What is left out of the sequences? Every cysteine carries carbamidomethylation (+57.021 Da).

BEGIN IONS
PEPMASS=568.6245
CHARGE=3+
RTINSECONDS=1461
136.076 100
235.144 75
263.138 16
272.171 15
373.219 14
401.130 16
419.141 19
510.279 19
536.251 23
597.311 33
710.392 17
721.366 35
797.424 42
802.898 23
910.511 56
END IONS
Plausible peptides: {"VYDSDTILSLSHTPR": 0.99}
Modified residues: none; Molecular formula: C74H118N20O26; Monoisotopic mass: 1702.8526 Da; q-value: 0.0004; Neutral mass: 1702.852 Da
Identified fragments:
ion	m/z
immonium Y	136.076
a2+	235.144
y8+	910.511
y7+	797.424
y13++	721.366
y5+	597.311
y14++	802.898
internal-DSDT	419.141
y4+	510.279
y6+	710.392
b2+	263.138
y2+	272.171
y3+	373.219

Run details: Protease for the digest: trypsin. Instrument of acquisition: Orbitrap Astral.